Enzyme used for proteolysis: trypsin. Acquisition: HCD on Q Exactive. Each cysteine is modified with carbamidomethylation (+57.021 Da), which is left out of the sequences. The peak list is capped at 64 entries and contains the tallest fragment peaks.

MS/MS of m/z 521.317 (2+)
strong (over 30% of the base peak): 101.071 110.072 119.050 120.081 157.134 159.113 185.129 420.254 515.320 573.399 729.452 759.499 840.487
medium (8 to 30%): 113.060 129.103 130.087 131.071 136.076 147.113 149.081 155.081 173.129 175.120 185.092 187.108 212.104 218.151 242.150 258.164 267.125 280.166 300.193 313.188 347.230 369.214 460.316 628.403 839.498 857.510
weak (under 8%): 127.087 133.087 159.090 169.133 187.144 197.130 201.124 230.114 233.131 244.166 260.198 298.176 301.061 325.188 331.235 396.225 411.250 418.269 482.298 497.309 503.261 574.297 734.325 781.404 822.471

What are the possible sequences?
ALQTLPSLAK - firm

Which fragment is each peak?
y1 at 147.113, y2 at 218.151, y3 at 331.235, y4 at 418.269, y5 at 515.320, y5²⁺ at 258.164, y6 at 628.403, y7 at 729.452, y8 at 857.510, b2 at 185.129, b3 at 313.188, y1-H2O at 129.103, y1-NH3 at 130.087, y2-NH3 at 201.124, y5-H2O at 497.309, y8-H2O at 839.498, y8-NH3 at 840.487, y8-H2O²⁺ at 420.254, b4-H2O at 396.225, a2 at 157.134, PS internal at 185.092, QT-H2O internal at 212.104, QT internal at 230.114, LQ internal at 242.150, LPS-H2O internal at 280.166, LPS internal at 298.176, PSLA internal at 369.214, imm Q at 101.071

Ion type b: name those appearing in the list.
b2 and b3.